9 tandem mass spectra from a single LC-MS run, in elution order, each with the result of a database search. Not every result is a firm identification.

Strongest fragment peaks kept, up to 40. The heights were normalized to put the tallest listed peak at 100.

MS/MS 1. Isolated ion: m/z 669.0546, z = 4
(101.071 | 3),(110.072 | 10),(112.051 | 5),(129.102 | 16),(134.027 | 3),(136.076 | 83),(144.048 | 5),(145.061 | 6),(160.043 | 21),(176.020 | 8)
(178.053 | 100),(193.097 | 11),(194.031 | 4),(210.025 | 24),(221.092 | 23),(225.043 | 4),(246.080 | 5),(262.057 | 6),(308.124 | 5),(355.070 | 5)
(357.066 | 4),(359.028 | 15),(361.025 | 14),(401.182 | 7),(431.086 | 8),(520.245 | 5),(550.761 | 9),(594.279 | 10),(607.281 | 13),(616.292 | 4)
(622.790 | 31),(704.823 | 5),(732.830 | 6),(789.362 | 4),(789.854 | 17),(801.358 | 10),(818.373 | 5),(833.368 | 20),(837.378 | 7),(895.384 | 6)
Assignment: YGSGGGSKGGSISGGGYGSGGGKH[Carbamidomethyl]SSGGGSR (possible, 40%)
Annotated peaks: 136.08 -> Y immonium | 622.79 -> y14^2 | 221.09 -> b2 | 833.37 -> y19^2 | 789.85 -> y18^2 | 607.28 -> y7 | 193.10 -> a2 | 801.36 -> y8 | 110.07 -> H immonium | 594.28 -> y13^2 | 550.76 -> y12^2 | 401.18 -> y8^2 | 837.38 -> y30^3 | 145.06 -> internal GS | 732.83 -> y16^2 | 895.38 -> b11 | 520.25 -> y6 | 308.12 -> b3 | 818.37 -> y29^3 | 789.36 -> y28^3

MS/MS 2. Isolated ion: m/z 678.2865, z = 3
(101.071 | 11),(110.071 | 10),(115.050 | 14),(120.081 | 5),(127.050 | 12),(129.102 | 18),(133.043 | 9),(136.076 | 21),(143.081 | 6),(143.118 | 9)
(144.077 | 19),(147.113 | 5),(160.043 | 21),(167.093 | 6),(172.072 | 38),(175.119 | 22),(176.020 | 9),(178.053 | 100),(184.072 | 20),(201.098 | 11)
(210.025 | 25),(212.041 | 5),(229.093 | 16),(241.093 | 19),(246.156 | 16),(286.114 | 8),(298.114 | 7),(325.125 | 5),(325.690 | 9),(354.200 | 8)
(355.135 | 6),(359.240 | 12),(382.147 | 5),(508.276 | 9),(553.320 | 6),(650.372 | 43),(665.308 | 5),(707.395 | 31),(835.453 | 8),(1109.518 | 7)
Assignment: [Carbamidomethyl]-GGGGGGGGSC[Carbamidomethyl]YNC[Carbamidomethyl]GQPGHLAR (possible, 55%)
Annotated peaks: 650.37 -> y6 | 172.07 -> b2 | 175.12 -> y1 | 136.08 -> Y immonium | 144.08 -> a2 | 229.09 -> b3 | 246.16 -> y2 | 115.05 -> b1 | 359.24 -> y3 | 101.07 -> Q immonium | 201.10 -> a3 | 110.07 -> H immonium | 325.69 -> y6^2 | 133.04 -> C(cam) immonium | 835.45 -> y8 | 286.11 -> b4 | 1109.52 -> y10 | 553.32 -> y5 | 325.13 -> b5-H2O | 382.15 -> b6-H2O

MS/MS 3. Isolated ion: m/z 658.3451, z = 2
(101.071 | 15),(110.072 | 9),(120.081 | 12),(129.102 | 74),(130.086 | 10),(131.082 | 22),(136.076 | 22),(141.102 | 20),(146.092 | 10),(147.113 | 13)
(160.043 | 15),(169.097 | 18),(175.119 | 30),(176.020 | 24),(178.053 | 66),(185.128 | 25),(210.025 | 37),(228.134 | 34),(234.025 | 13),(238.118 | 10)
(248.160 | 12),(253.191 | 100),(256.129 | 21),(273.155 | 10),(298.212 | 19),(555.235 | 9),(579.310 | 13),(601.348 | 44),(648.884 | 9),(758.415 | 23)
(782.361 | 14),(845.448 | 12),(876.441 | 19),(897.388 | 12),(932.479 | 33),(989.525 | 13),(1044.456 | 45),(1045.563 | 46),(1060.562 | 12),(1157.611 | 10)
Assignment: [Carbamidomethyl]-TPAINVNDSVTK (probable, 85%)
Modifications: carbamidomethylation on the N-terminus
Molecular formula: C55H94N16O21
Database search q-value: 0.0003
Stretches of unproven order: N5-V10
Annotated peaks: 129.10 -> y1-H2O | 228.13 -> a2 | 131.08 -> a1 | 256.13 -> b2 | 876.44 -> y8 | 989.53 -> y9 | 147.11 -> y1 | 579.31 -> y11^2 | 1060.56 -> y10 | 248.16 -> y2 | 238.12 -> b2-H2O | 1157.61 -> y11 | 130.09 -> y1-NH3

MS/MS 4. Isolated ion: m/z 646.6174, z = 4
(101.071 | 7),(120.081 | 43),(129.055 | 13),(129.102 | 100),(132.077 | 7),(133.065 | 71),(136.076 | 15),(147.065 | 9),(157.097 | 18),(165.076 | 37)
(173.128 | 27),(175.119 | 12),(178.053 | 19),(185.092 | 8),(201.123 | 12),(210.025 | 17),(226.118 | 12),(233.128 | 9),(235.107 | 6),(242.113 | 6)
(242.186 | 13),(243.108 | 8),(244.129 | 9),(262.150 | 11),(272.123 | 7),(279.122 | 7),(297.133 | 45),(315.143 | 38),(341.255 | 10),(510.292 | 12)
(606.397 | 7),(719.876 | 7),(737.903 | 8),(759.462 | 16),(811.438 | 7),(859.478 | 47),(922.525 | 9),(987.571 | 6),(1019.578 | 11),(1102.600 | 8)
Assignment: LKVPPAINQFSTALDKPAAAQVFR selected as M+1 (probable, 90%)
Modifications: none
Molecular formula: C119H192N32O32
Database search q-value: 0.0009
Stretches of unproven order: L1-K2, P4-A6, I7-Q9, S11-L14, P17-F23
Annotated peaks: 859.48 -> y8 | 120.08 -> F immonium | 242.19 -> b2 | 175.12 -> y1 | 341.26 -> b3 | 1102.60 -> y10 | 737.90 -> y14^2 | 606.40 -> b6 | 811.44 -> y15^2 | 101.07 -> Q immonium | 987.57 -> y9

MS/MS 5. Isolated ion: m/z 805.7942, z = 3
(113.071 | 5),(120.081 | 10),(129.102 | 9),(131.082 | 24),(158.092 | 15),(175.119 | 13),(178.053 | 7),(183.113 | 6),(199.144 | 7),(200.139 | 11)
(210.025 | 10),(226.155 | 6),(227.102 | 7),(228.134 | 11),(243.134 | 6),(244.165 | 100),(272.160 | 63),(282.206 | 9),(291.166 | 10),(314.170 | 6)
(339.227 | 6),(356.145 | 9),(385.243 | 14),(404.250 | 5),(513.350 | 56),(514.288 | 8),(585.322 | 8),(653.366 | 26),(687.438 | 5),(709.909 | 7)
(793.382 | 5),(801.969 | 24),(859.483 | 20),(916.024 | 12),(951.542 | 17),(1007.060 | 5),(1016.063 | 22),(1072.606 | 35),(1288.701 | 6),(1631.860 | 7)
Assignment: [Carbamidomethyl]-TLIEALDAIIPPERPTDKPLR (possible, 60%)
Annotated peaks: 244.17 -> a2 | 272.16 -> b2 | 513.35 -> y4 | 1072.61 -> y19^2 | 653.37 -> y11^2 | 801.97 -> y14^2 | 131.08 -> a1 | 1016.06 -> b18^2 | 859.48 -> y15^2 | 951.54 -> y17^2 | 158.09 -> y1-NH3 | 385.24 -> b3 | 175.12 -> y1 | 916.02 -> y16^2 | 514.29 -> b4 | 585.32 -> b5 | 709.91 -> y12^2 | 227.10 -> internal PE | 314.17 -> internal IEA | 226.16 -> internal KP | 1288.70 -> y11-NH3 | 243.13 -> internal IE | 1007.06 -> b18-H2O^2

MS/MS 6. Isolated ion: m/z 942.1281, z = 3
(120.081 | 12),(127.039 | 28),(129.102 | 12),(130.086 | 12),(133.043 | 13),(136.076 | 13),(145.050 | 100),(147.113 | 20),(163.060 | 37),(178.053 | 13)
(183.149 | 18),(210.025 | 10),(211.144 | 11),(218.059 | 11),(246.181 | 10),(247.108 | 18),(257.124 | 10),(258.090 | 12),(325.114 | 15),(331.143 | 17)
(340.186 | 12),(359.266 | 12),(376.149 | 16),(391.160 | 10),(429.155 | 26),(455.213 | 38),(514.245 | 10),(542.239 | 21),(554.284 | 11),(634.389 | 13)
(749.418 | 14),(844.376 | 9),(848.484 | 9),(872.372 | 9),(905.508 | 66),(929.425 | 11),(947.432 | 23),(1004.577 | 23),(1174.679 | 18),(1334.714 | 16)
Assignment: YTEPIEDVPC[Carbamidomethyl]GNIC[Carbamidomethyl]GLVGVDQFLVK selected as M+2 (likely, 75%) or YTEPIEDVPC[Carbamidomethyl]GN[Deamidated]IC[Carbamidomethyl]GLVGVDQFLVK selected as M+1 (unlikely, 15%)
Annotated peaks, taking the likeliest candidate: 905.51 -> y8 | 455.21 -> internal PIED | 429.16 -> internal PC[Carbamidomethyl]GN | 1004.58 -> y9 | 947.43 -> b8 | 542.24 -> internal PC[Carbamidomethyl]GNI | 147.11 -> y1 | 183.15 -> internal PI-CO | 247.11 -> b2-H2O | 1174.68 -> y11 | 331.14 -> internal IC[Carbamidomethyl]G | 1334.71 -> y12 | 376.15 -> b3-H2O | 749.42 -> y6 | 136.08 -> Y immonium | 634.39 -> y5 | 133.04 -> C(cam) immonium | 359.27 -> y3 | 120.08 -> F immonium | 258.09 -> internal PC[Carbamidomethyl] | 130.09 -> y1-NH3 | 129.10 -> y1-H2O | 340.19 -> internal EPI | 218.06 -> internal C[Carbamidomethyl]G | 929.43 -> b8-H2O | 211.14 -> internal PI | 554.28 -> internal PIEDV | 246.18 -> y2 | 391.16 -> internal DQF | 848.48 -> y7

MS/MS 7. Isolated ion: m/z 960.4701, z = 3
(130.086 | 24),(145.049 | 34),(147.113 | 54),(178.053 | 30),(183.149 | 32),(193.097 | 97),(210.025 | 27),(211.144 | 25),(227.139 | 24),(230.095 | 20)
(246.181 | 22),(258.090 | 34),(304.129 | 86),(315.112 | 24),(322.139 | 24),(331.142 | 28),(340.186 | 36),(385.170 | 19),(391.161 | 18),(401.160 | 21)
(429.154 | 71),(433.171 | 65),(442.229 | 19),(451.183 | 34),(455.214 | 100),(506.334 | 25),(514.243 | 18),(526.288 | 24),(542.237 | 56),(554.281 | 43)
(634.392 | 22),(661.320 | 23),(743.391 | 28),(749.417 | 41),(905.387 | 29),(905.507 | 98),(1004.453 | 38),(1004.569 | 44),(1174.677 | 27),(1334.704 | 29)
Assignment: [Carbamidomethyl]-YTEPIEDVPC[Carbamidomethyl]GNIC[Carbamidomethyl]GLVGVDQFLVK (likely, 75%)
Annotated peaks: 455.21 -> internal PIED | 905.51 -> y8 | 193.10 -> a1 | 304.13 -> b2-H2O | 429.15 -> internal PC[Carbamidomethyl]GN | 433.17 -> b3-H2O | 542.24 -> internal PC[Carbamidomethyl]GNI | 147.11 -> y1 | 1004.57 -> y9 | 554.28 -> internal PIEDV | 749.42 -> y6 | 1004.45 -> b8 | 340.19 -> internal EPI | 451.18 -> b3 | 258.09 -> internal PC[Carbamidomethyl] | 183.15 -> internal PI-CO | 905.39 -> b7 | 1334.70 -> y12 | 331.14 -> internal IC[Carbamidomethyl]G | 1174.68 -> y11 | 211.14 -> internal PI | 506.33 -> y4 | 130.09 -> y1-NH3 | 315.11 -> internal PC[Carbamidomethyl]G | 322.14 -> b2 | 661.32 -> b5 | 246.18 -> y2 | 634.39 -> y5 | 230.10 -> internal PC[Carbamidomethyl]-CO | 391.16 -> internal DQF

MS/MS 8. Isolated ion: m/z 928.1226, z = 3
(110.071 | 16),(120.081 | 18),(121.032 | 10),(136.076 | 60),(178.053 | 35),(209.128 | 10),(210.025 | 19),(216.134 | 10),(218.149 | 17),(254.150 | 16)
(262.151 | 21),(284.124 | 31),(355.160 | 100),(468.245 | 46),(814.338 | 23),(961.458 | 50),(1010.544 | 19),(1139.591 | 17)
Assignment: DPAAIPWDASGAEYVVESTGVFTTVAK selected as M+1 (possible, 60%)
Annotated peaks: 355.16 -> b4 | 136.08 -> Y immonium | 468.25 -> b5 | 284.12 -> b3 | 1010.54 -> y10 | 120.08 -> F immonium | 1139.59 -> y11 | 218.15 -> y2

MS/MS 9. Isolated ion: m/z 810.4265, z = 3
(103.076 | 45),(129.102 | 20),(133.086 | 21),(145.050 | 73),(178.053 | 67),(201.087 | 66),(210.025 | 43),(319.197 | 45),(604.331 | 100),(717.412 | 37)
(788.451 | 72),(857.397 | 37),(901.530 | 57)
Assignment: AEVSDVANAVLDGADVLALGVETAK selected as M+2 (probable, 90%)
Modifications: none
Molecular formula: C104H175N27O39
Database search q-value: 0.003
Stretches of unproven order: A1-E2, V3-A9, V10-V16, G20-E22, T23-K25
Annotated peaks: 604.33 -> y6 | 788.45 -> y8 | 201.09 -> b2 | 901.53 -> y9 | 319.20 -> y3 | 857.40 -> b9 | 717.41 -> y7 | 129.10 -> y1-H2O

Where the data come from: Origin (species): Macrostomum lignano. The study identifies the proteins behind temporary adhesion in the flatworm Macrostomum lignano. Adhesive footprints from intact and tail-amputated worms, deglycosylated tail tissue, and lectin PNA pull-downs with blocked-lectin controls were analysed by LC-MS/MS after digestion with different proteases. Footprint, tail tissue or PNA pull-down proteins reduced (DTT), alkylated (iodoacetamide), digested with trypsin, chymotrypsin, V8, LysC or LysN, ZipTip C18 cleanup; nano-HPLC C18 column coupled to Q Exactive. Recorded for this sample: strain: DV1; material: adhesive footprints. enzyme=trypsin. Instrument: Q Exactive (fragmentation by HCD).